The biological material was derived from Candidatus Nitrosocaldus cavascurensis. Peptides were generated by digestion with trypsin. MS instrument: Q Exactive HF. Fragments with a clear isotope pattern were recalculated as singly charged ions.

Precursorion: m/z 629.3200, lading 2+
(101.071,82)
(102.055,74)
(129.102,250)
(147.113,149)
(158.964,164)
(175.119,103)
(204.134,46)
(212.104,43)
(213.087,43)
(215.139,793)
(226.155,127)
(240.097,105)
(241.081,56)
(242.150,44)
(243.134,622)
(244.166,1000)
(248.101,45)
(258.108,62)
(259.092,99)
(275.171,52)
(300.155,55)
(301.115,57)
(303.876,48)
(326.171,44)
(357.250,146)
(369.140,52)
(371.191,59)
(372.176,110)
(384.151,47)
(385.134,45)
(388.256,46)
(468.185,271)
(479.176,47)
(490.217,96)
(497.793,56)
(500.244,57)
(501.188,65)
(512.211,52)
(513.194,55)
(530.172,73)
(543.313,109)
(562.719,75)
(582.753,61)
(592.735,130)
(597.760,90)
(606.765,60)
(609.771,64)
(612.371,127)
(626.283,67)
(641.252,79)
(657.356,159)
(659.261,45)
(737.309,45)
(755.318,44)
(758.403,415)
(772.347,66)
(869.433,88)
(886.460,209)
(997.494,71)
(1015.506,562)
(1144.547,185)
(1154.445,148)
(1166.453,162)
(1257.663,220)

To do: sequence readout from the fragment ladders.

Precursor m/z = 629.3200, charge = 2+, neutral mass = 1256.625 Da.

y series, C-terminal residue first, counted from water plus a proton (19.018):
y1 147.113: +128.095 = K
y2 244.166: +97.053 = P
y3 357.250: +113.084 = L/I
y? 543.313: +186.063 = a gap that could be W, or A + D, or E + G
y? 657.356: +114.043 = N
y? 758.403: +101.047 = T
y? 886.460: +128.057 = Q
y? 1015.506: +129.046 = E
y? 1144.547: +129.041 = E
Delta mass, final y ion to intact peptide (MH+): 113.09 = L/I

b ladder, read from the N-terminal end, beginning with a proton (1.007):
b2 243.134: +242.127 = a gap that could be E + L/I, or K + N
b3 372.176: +129.042 = E
b? 772.347: +400.171 = an unresolved gap

Between the cleavages of b 772.347 and y 543.313, by the precursor mass: 57.02 = G
Between the cleavages of b 772.347 and y 357.250, by the precursor mass: 129.04 = E

matched_peptide = IEEQTNGEIPK; calculated_mass = 1256.625 Da. The masses do not tell L from I, so that choice is not read from the ladders.

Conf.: very high, 99%
Annotated peaks: 244.166: y2, 215.139: a2, 243.134: b2, 1015.506: y9, 758.403: y7, 129.102: y1-H2O, 886.460: y8, 1144.547: y10, 657.356: y6, 147.113: y1, 357.250: y3, 226.155: y2-H2O, 372.176: b3, 543.313: y5, 240.097: internal EQ-H2O, 259.092: internal EE, 869.433: y8-NH3, 101.071: immonium Q, 102.055: immonium E, 997.494: y9-H2O, 772.347: b7, 258.108: internal EQ, 371.191: y7-NH3^2, 301.115: internal NGE, 241.081: internal EE-H2O, 300.155: internal GEI, 755.318: b7-NH3